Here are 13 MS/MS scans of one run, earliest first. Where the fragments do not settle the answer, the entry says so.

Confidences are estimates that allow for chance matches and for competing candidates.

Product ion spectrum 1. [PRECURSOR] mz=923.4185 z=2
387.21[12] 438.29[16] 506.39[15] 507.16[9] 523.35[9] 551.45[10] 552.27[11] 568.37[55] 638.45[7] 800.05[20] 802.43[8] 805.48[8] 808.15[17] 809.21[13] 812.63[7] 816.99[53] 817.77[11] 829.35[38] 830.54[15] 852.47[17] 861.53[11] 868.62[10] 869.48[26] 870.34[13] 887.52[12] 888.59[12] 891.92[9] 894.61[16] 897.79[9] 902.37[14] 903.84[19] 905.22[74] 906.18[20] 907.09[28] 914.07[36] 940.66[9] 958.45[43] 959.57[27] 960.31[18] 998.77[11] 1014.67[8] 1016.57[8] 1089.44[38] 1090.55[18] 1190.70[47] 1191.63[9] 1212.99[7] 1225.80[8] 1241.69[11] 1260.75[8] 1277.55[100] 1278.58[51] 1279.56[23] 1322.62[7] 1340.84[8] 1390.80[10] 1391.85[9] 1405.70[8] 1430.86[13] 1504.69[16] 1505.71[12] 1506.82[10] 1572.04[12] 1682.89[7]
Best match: VLQNLSTMEC(cam)YTEEK with an M+1 precursor (90%)
Calculated monoisotopic mass: 1843.8332 Da; Share of listed intensity explained: 56%; Bonds covered: 8 of 14
Peak annotations: 1277.55 = y10+; 568.37 = b5+; 816.99 = y13++; 1278.58 = y10+ 13C; 1190.70 = y9+; 958.45 = y7+; 829.35 = y6+; 1089.44 = y8+; 914.07 = parent-H2O++; 959.57 = y7+ 13C; 869.48 = b8-H2O+; 1090.55 = y8+ 13C; 438.29 = b4-NH3+; 1504.69 = y12+; 830.54 = y6+ 13C; 506.39 = y4+; 870.34 = b8-H2O+ 13C; 887.52 = b8+; 1505.71 = y12+ 13C; 387.21 = y3-H2O+; 551.45 = b5-NH3+; 1191.63 = y9+ 13C; 1016.57 = b9+; 1322.62 = b11-NH3+; 638.45 = b6-NH3+

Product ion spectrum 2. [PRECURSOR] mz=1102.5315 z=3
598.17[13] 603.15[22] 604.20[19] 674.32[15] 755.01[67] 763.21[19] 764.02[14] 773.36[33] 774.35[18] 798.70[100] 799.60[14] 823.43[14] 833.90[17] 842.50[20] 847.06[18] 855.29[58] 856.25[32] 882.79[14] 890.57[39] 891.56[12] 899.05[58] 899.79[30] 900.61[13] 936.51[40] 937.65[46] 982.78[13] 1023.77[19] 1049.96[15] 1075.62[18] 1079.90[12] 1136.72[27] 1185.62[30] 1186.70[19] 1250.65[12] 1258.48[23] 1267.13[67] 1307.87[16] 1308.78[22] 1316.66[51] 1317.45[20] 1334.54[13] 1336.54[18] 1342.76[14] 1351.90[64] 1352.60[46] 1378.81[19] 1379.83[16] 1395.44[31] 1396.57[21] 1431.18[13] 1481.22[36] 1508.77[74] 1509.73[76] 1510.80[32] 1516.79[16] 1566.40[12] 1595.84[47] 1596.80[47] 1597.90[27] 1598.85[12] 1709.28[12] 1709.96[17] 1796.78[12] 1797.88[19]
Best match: AITSAQGEHQINQ(deam)M(ox)ALSPSGSMLYVASGNAVR (40%); AITSAQGEHQIN(deam)QM(ox)ALSPSGSMLYVASGNAVR (25%); AITSAQ(deam)GEHQINQM(ox)ALSPSGSMLYVASGNAVR (10%); AITSAQGEHQ(deam)INQM(ox)ALSPSGSMLYVASGNAVR (5%)
Same sequence; the site is what is uncertain.
Peak annotations for the leading candidate: 798.70 = y16++; 1509.73 = b14-NH3+; 1508.77 = y15+; 1267.13 = b24++; 855.29 = y17++; 1316.66 = b25++; 1596.80 = y16+ 13C; 1595.84 = y16+; 1352.60 = b26++; 936.51 = y9+; 890.57 = y18++; 1481.22 = b29++; 773.36 = y8+; 1395.44 = b27++; 1185.62 = b23++; 899.79 = b17++; 1136.72 = b11+; 603.15 = y6+; 1797.88 = b17+; 847.06 = b16-H2O++; 774.35 = y8+ 13C; 1516.79 = b30++; 674.32 = y7+; 982.78 = b19-H2O++; 1250.65 = b12+; 1566.40 = b31++

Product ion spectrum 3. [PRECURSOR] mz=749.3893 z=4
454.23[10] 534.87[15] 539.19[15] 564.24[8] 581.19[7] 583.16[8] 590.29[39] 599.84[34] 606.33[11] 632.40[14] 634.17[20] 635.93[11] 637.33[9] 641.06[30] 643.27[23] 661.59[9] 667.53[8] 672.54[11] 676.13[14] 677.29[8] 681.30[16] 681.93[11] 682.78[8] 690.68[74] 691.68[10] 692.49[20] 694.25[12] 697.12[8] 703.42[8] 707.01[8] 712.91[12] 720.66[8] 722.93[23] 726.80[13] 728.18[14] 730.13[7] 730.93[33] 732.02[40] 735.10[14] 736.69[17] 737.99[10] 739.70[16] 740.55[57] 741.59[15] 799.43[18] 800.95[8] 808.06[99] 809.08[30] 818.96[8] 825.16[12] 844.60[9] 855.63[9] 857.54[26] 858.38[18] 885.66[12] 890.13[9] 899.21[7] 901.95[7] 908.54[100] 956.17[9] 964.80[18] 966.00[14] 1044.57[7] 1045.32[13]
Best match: LTGHIGPVMC(cam)LTVTQTSNQ(deam)HDLVVTGSK (35%); LTGHIGPVMC(cam)LTVTQTSN(deam)QHDLVVTGSK (35%); LTGHIGPVMC(cam)LTVTQTSNQHDLVVTGSK with an M+1 precursor (20%)
Peak annotations for the leading candidate: 908.54 = y17++; 690.68 = b13++; 732.02 = b14-H2O++; 590.29 = y6+; 599.84 = y11++; 641.06 = b12++; 1045.32 = y19++; 956.17 = b18++ or y18-H2O++; 855.63 = b16++; 703.42 = y7+; 899.21 = b17++

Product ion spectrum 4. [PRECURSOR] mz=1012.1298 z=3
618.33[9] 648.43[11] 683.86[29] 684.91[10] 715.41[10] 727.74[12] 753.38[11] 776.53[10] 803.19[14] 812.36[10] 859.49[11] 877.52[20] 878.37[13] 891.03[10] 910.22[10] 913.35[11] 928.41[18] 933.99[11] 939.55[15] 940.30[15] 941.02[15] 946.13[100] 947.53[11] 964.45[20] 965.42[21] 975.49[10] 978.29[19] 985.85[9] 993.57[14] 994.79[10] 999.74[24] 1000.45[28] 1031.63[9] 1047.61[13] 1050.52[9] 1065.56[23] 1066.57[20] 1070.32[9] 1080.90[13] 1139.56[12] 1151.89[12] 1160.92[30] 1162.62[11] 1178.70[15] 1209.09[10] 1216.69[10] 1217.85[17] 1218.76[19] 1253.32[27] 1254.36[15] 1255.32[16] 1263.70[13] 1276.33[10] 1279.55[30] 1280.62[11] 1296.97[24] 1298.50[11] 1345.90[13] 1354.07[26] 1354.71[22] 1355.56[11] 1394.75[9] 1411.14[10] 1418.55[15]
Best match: TPQ(deam)NSADC(cam)TYN(deam)LSSTLTLTSTQYNSHK (40%); TPQN(deam)SADC(cam)TYN(deam)LSSTLTLTSTQYNSHK (30%); TPQNSADC(cam)TYN(deam)LSSTLTLTSTQYNSHK with an M+1 precursor (20%)
Peak annotations for the leading candidate: 946.13 = y25+++; 1279.55 = y11+; 1354.07 = y24++; 1065.56 = y9+; 964.45 = y8+; 877.52 = y7+; 1418.55 = y25++; 1178.70 = y10+; 727.74 = b13++; 1139.56 = b10+; 1280.62 = y11+ 13C; 648.43 = y5+; 715.41 = b7+; 891.03 = y16++; 776.53 = y6+

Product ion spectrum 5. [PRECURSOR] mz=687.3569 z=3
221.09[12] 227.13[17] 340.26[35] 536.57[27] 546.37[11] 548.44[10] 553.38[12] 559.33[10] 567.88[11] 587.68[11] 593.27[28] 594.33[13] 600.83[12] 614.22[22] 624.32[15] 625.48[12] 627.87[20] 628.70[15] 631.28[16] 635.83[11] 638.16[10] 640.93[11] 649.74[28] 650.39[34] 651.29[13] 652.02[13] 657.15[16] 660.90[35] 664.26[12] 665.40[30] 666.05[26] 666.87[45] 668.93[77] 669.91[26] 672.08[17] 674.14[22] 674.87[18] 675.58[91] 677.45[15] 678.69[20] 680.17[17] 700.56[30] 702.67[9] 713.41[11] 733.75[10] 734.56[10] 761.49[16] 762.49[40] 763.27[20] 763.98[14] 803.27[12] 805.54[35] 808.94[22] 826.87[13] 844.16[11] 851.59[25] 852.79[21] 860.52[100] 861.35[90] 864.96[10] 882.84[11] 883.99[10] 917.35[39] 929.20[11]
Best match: LILPVGPAGGNQM(ox)LEQYDK with an M+1 precursor (35%)
Peak annotations: 860.52 = y16++; 762.49 = y14++; 917.35 = y17++; 340.26 = b3+; 649.74 = y11++; 227.13 = b2+; 761.49 = b8+; 664.26 = y5-H2O+; 553.38 = y4+; 733.75 = y13++; 559.33 = b12++

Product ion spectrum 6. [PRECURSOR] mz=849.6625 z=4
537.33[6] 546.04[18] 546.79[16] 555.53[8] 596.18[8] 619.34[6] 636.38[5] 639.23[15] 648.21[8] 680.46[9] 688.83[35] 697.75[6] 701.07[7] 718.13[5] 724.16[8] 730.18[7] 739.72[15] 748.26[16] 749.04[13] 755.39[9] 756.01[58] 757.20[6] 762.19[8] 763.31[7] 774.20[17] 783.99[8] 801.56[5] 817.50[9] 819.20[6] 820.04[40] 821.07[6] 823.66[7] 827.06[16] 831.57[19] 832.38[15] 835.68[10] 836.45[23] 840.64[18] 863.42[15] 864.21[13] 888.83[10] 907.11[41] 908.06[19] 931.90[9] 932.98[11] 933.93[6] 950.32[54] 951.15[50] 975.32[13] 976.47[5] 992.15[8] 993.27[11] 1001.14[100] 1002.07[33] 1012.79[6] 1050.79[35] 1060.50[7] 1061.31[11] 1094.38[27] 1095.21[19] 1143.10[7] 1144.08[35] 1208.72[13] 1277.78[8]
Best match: QSSGLYSLSSVVSVTSSSQPVTC(cam)NVAHPATN(deam)TK with an M+1 precursor (55%); QSSGLYSLSSVVSVTSSSQ(deam)PVTC(cam)NVAHPATN(deam)TK (15%)
The 1 Da shift has two readings: isotope or deamidation.
Peak annotations for the leading candidate: 1001.14 = y19++; 756.01 = y14++; 950.32 = y18++; 907.11 = y17++; 820.04 = y15++; 1050.79 = y20++; 1094.38 = y21++; 836.45 = b8+; 840.64 = y8+; 863.42 = y16++; 1208.72 = b12+; 835.68 = b17++; 1277.78 = b13-H2O+; 1012.79 = y29+++; 619.34 = b6-NH3+; 636.38 = b6+

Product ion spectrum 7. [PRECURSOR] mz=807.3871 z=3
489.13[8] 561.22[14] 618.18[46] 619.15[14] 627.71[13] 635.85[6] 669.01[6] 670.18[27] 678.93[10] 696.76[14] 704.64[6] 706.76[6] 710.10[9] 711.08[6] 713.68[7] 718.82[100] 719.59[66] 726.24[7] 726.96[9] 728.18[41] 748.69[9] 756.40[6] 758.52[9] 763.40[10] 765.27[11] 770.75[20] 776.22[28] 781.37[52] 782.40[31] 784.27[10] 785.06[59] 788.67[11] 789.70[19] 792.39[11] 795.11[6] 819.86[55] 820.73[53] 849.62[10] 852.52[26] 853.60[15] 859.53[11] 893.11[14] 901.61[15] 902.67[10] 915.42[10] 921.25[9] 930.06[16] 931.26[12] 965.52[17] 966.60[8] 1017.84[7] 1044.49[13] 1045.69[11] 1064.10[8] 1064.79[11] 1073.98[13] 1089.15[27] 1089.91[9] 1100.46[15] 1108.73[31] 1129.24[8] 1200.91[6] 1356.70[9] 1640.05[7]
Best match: LIEGC(cam)FEGYNATVLAYGQTGAGK with an M+1 precursor (70%); LIEGC(cam)FEGYN(deam)ATVLAYGQTGAGK (15%)
The 1 Da shift has two readings: isotope or deamidation.
Peak annotations for the leading candidate: 718.82 = b13-H2O++; 819.86 = b15++; 781.37 = y8+; 618.18 = y7+; 728.18 = b13++; 1108.73 = b21++; 782.40 = y8+ 13C; 852.52 = y9+; 965.52 = y10+; 930.06 = b17++; 853.60 = y9+ 13C; 901.61 = b16++; 619.15 = y7+ 13C; 561.22 = y6+; 627.71 = b11++; 1044.49 = b19++; 784.27 = b14++; 763.40 = y8-H2O+; 966.60 = y10+ 13C; 1064.10 = b20-H2O++

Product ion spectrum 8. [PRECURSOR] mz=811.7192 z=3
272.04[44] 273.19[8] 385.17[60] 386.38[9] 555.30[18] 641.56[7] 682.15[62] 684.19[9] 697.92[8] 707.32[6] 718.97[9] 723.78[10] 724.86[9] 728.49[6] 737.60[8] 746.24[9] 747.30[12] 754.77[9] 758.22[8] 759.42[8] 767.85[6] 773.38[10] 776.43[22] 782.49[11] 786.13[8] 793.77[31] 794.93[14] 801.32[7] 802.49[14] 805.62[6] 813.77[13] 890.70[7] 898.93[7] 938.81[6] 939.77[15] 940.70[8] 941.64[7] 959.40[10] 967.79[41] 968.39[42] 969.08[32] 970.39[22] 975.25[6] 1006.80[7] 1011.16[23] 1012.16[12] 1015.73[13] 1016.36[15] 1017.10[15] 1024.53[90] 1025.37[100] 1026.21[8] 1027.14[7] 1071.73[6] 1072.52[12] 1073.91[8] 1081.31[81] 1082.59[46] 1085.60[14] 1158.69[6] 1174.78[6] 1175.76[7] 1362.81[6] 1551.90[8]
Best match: TYTMGTGFDTVTSEEEQ(deam)GIIPR (70%); TYTMGTGFDTVTSEEEQGIIPR with an M+1 precursor (15%)
The 1 Da shift has two readings: isotope or deamidation.
Peak annotations for the leading candidate: 1025.37 = b19++; 1081.31 = b20++; 682.15 = b13++; 385.17 = y3+; 272.04 = y2+; 968.39 = b18++; 969.08 = y18++; 555.30 = y5+; 939.77 = b17++; 1072.52 = b20-H2O++; 959.40 = b18-H2O++; 684.19 = y6+ or a7+; 746.24 = b14++; 737.60 = b14-H2O++; 1158.69 = y10+

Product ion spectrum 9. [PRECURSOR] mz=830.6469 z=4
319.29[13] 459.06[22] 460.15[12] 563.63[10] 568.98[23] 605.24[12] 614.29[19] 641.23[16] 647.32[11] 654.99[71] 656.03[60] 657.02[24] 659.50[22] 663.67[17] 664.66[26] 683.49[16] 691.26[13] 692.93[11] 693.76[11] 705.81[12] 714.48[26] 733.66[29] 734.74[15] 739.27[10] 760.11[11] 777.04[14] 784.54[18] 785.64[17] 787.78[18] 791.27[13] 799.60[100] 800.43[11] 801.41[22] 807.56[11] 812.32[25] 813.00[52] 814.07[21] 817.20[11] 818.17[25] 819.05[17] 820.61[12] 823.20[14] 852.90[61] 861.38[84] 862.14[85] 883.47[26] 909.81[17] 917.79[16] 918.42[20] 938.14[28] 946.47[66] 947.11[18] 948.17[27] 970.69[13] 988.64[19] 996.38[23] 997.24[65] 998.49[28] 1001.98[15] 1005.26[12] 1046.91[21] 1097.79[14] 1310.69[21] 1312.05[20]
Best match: VC(cam)AQPDLVNETVTGLPDGAAPTGTEYETLTAK with an M+1 precursor (60%); VC(cam)AQPDLVN(deam)ETVTGLPDGAAPTGTEYETLTAK (20%)
The 1 Da shift has two readings: isotope or deamidation.
Peak annotations for the leading candidate: 799.60 = b15++; 861.38 = y17++; 946.47 = y19++; 997.24 = y20++ or b9+; 813.00 = y16++; 883.47 = b8+; 459.06 = b4+; 1046.91 = y21++; 1310.69 = y12+; 917.79 = y18++; 691.26 = y13++; 319.29 = y3+; 1005.26 = b20++

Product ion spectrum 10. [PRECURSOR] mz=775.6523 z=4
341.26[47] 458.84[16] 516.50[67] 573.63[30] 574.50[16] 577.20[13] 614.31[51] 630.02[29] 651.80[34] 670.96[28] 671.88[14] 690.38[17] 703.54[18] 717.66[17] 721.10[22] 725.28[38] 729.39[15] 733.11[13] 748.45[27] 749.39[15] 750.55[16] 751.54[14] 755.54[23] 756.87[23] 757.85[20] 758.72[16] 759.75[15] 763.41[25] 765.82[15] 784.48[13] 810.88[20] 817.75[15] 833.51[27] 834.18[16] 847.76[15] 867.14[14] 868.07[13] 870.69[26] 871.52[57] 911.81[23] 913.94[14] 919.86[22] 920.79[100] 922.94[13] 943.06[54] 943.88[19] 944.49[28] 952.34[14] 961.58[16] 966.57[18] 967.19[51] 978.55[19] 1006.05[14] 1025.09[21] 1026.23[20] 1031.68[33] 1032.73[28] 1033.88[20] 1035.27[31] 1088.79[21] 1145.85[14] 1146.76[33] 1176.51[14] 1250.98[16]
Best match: none found

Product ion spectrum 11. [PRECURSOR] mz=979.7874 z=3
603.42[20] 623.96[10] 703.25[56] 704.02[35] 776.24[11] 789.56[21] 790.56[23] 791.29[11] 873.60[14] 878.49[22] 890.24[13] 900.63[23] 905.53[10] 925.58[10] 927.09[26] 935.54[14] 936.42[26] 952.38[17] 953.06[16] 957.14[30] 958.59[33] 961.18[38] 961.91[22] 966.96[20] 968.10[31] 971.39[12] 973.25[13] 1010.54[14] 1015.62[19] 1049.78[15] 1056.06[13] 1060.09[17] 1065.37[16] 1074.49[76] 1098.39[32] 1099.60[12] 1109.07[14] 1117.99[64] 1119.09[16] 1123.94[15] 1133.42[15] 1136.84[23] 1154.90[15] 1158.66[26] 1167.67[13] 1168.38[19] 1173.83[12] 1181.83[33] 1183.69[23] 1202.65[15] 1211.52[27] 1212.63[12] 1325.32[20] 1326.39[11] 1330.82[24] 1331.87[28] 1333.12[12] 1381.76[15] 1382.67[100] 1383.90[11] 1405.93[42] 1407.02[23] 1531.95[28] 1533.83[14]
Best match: N(deam)PYSLGASPAGPAFGGSPATSMEDASEVIR (20%); NPYSLGASPAGPAFGGSPATSMEDASEVIR with an M+1 precursor (5%)
The 1 Da shift has two readings: isotope or deamidation.
Peak annotations for the leading candidate: 1074.49 = y22++; 1117.99 = y23++; 1405.93 = y13+; 1181.83 = y25++; 1331.87 = b14+; 1407.02 = y13+ 13C; 1136.84 = y10+; 900.63 = y8-H2O+; 961.91 = y19++; 789.56 = y7+; 603.42 = y5+; 1168.38 = b25++; 1049.78 = y9+

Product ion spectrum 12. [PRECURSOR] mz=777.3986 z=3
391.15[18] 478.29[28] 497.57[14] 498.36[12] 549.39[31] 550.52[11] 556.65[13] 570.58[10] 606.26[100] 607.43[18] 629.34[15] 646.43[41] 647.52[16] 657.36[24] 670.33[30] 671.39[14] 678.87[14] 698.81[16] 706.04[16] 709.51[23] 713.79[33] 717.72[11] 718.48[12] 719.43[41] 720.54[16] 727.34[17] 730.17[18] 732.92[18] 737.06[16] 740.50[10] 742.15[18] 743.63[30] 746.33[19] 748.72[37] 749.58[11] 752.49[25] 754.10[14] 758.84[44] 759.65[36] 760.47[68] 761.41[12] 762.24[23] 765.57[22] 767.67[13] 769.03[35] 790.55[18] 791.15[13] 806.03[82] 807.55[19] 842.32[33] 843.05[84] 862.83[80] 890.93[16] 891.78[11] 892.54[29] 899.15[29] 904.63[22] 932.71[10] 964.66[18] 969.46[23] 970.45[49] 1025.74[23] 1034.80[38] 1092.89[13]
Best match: NFSAIINPPQAC(cam)ILAIGASEDK with an M+1 precursor (75%)
Peak annotations: 606.26 = y6+; 806.03 = b15++; 862.83 = b16++; 760.47 = b7+; 970.45 = b19++; 719.43 = y7+; 646.43 = b6+; 1034.80 = y20++ or b20++; 713.79 = b13++; 842.32 = y16++; 549.39 = y5+; 899.15 = y17++; 478.29 = y4+; 657.36 = b12++; 1025.74 = b20-H2O++ or y20-H2O++; 391.15 = y3+; 607.43 = y6+ 13C; 790.55 = y8+; 647.52 = b6+ 13C; 720.54 = y7+ 13C; 737.06 = y14++; 761.41 = b7+ 13C; 550.52 = y5+ 13C

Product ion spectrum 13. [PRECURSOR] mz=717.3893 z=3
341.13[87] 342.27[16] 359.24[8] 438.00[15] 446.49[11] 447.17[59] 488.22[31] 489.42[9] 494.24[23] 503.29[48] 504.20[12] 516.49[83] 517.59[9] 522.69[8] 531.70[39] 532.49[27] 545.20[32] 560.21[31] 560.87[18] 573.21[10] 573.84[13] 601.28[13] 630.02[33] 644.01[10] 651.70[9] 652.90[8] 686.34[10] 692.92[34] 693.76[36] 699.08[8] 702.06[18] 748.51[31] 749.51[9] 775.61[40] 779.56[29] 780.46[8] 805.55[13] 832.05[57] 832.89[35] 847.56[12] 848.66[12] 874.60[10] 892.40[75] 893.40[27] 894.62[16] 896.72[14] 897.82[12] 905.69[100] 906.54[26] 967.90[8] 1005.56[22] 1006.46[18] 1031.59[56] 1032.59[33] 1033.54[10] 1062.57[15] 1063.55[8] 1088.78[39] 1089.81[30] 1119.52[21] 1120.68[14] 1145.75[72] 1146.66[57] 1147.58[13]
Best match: PTC(cam)PPPELLGGPSVFIFPPK (90%)
Calculated monoisotopic mass: 2149.1282 Da; Share of listed intensity explained: 72%; Bonds covered: 11 of 19
Peak annotations: 905.69 = b17++; 341.13 = y3+; 516.49 = y9++; 892.40 = b8+; 1145.75 = y11+; 832.05 = b16++; 1146.66 = y11+ 13C; 1031.59 = y9+; 775.61 = b15++; 1088.78 = y10+; 531.70 = b10++; 692.92 = b14-H2O++; 630.02 = y12++; 1032.59 = y9+ 13C; 545.20 = y10++; 560.21 = b11++; 748.51 = y6+; 488.22 = y4+; 1089.81 = y10+ 13C; 779.56 = b7+; 893.40 = b8+ 13C; 1005.56 = b9+; 1119.52 = b11+; 702.06 = b14++; 1006.46 = b9+ 13C; 1062.57 = b10+; 1120.68 = b11+ 13C; 896.72 = y17++ or b17-H2O++; 601.28 = y5+; 847.56 = y7+; 686.34 = y13++; 573.21 = y11++; 749.51 = y6+ 13C; 780.46 = b7+ 13C; 1063.55 = b10+ 13C; 359.24 = b3+; 522.69 = b10-H2O++

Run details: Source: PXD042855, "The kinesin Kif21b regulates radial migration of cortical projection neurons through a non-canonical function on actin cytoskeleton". Source species: Mus musculus. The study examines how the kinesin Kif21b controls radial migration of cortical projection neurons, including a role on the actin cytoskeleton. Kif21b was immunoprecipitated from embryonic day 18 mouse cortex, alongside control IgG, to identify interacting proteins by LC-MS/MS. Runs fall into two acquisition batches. The sample: material: brain cortex; time: embryonic day 18. Protein digestion was performed with trypsin. Instrument = Orbitrap Exploris 480; fragmentation = CID. Fragment tolerance: 0.5 m/z.